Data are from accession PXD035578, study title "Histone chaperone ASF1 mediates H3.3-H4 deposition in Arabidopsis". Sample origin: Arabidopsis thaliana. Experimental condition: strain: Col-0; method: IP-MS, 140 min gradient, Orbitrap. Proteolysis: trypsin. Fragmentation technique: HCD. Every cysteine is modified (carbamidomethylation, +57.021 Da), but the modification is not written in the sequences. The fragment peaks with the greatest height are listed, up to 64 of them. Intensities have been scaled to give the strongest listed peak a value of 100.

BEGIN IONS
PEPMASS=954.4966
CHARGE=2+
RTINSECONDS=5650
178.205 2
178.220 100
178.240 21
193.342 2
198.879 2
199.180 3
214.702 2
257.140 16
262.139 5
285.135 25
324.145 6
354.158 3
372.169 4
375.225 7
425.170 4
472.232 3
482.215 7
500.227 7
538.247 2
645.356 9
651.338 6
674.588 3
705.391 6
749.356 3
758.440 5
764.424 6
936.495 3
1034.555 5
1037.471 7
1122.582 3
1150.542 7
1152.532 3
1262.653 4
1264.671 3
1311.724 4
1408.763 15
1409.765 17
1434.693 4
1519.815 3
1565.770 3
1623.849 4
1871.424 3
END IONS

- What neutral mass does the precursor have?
  Neutral mass: 1906.979 Da; formula: (m/z − 1.00728) × 2.

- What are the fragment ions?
  262.139 y2 +DK
375.225 y3 +I
645.356 y6 +GNV
758.440 y7 +I
1311.724 y12
1408.763 y13 +P
1623.849 y15 +SQ
285.135 b2 +HF
372.169 b3 +S
500.227 b4 +Q
1037.471 b9
1150.542 b10 +L
1434.693 b13 +IGN
1519.815 y14-NH3
354.158 b3-H2O
482.215 b4-H2O
257.140 a2
472.232 a4
425.170 internal PPDD
538.247 internal PPDDL
651.338 internal PPDDLL
1409.765 y13 13C

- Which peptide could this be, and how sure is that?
  HFSQPPDDLLIGNVIDK (0.99)

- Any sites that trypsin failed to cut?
  None were missed.

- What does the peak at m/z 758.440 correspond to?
  m/z 758.440, ion y7, the last 7 residues (IGNVIDK), charge 1+.